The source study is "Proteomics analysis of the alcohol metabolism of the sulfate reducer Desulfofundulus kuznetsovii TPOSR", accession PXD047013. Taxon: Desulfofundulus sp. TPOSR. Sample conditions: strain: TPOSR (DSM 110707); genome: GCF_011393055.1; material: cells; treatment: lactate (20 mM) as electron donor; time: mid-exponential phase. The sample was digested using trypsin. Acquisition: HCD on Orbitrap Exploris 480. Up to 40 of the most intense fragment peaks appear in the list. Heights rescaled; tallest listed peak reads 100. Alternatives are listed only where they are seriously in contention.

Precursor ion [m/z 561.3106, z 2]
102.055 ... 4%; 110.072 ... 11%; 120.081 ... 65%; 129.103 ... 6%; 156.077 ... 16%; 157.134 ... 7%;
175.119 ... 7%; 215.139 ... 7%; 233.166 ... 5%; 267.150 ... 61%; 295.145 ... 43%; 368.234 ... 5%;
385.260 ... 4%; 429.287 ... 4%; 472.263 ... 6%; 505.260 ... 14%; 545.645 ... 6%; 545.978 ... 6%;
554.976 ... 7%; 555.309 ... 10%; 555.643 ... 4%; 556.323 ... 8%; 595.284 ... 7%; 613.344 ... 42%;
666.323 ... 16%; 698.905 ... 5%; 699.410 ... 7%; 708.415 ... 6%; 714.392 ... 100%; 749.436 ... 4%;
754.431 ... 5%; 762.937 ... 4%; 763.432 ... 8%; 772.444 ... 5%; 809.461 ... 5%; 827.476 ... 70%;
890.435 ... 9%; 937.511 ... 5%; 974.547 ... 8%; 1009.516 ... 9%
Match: FFITGGNPLR (confidence 99%)
PTMs: none; Calculated mass: 1120.6029 Da; Explained intensity: 68%; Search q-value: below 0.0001; Precursor neutral mass: 1120.607 Da; Residues the ladder does not order: G6-N7, P8-L9
Annotation:
102.055 ... 4% none; 110.072 ... 11% none; 120.081 ... 65% imm. F; 129.103 ... 6% none; 156.077 ... 16% none; 157.134 ... 7% none;
175.119 ... 7% y1; 215.139 ... 7% int. IT; 233.166 ... 5% none; 267.150 ... 61% a2; 295.145 ... 43% b2; 368.234 ... 5% y3-NH3;
385.260 ... 4% y3; 429.287 ... 4% none; 472.263 ... 6% none; 505.260 ... 14% none; 545.645 ... 6% none; 545.978 ... 6% none;
554.976 ... 7% none; 555.309 ... 10% none; 555.643 ... 4% none; 556.323 ... 8% y5; 595.284 ... 7% none; 613.344 ... 42% y6;
666.323 ... 16% none; 698.905 ... 5% none; 699.410 ... 7% none; 708.415 ... 6% none; 714.392 ... 100% y7; 749.436 ... 4% none;
754.431 ... 5% none; 762.937 ... 4% none; 763.432 ... 8% none; 772.444 ... 5% none; 809.461 ... 5% y8-H2O; 827.476 ... 70% y8;
890.435 ... 9% none; 937.511 ... 5% none; 974.547 ... 8% y9; 1009.516 ... 9% none